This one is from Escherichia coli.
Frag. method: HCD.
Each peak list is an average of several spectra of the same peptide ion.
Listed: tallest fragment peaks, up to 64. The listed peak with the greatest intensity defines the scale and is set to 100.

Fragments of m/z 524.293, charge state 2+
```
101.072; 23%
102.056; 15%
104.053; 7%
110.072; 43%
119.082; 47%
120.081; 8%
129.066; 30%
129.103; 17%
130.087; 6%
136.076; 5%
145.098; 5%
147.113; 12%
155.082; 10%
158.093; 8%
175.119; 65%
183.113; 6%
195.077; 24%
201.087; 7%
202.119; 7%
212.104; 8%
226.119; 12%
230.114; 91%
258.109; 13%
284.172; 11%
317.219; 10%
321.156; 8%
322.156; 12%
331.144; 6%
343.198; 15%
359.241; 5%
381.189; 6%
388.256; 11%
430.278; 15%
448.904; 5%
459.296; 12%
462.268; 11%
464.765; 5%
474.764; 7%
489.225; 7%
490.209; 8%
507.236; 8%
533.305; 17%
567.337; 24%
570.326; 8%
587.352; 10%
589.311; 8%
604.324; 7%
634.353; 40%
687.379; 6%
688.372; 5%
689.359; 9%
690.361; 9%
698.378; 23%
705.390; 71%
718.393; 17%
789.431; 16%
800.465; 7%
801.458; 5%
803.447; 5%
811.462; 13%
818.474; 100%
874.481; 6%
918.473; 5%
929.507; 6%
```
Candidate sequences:
#1 TQLATASSLR (confidence 0.99)
Modifications: none; Elemental formula: C43H78N14O16; Calculated monoisotopic mass: 1046.5720 Da; Share of listed intensity explained: 46%; Cleavages seen: 6 of 9
Identified fragments:
```
101.072; 23% [imm. Q]
102.056; 15% [unassigned]
104.053; 7% [unassigned]
110.072; 43% [unassigned]
119.082; 47% [unassigned]
120.081; 8% [unassigned]
129.066; 30% [unassigned]
129.103; 17% [unassigned]
130.087; 6% [unassigned]
136.076; 5% [unassigned]
145.098; 5% [unassigned]
147.113; 12% [unassigned]
155.082; 10% [unassigned]
158.093; 8% [y1-NH3]
175.119; 65% [y1]
183.113; 6% [unassigned]
195.077; 24% [unassigned]
201.087; 7% [unassigned]
202.119; 7% [a2]
212.104; 8% [b2-H2O]
226.119; 12% [unassigned]
230.114; 91% [b2]
258.109; 13% [unassigned]
284.172; 11% [unassigned]
317.219; 10% [unassigned]
321.156; 8% [unassigned]
322.156; 12% [unassigned]
331.144; 6% [unassigned]
343.198; 15% [b3]
359.241; 5% [unassigned]
381.189; 6% [unassigned]
388.256; 11% [unassigned]
430.278; 15% [unassigned]
448.904; 5% [unassigned]
459.296; 12% [unassigned]
462.268; 11% [y4]
464.765; 5% [y9-H2O(2+)]
474.764; 7% [unassigned]
489.225; 7% [unassigned]
490.209; 8% [unassigned]
507.236; 8% [unassigned]
533.305; 17% [y5]
567.337; 24% [unassigned]
570.326; 8% [unassigned]
587.352; 10% [unassigned]
589.311; 8% [unassigned]
604.324; 7% [unassigned]
634.353; 40% [y6]
687.379; 6% [y7-H2O]
688.372; 5% [unassigned]
689.359; 9% [unassigned]
690.361; 9% [unassigned]
698.378; 23% [unassigned]
705.390; 71% [y7]
718.393; 17% [unassigned]
789.431; 16% [unassigned]
800.465; 7% [y8-H2O]
801.458; 5% [y8-H2O M+1]
803.447; 5% [unassigned]
811.462; 13% [unassigned]
818.474; 100% [y8]
874.481; 6% [unassigned]
918.473; 5% [unassigned]
929.507; 6% [y9-NH3]
```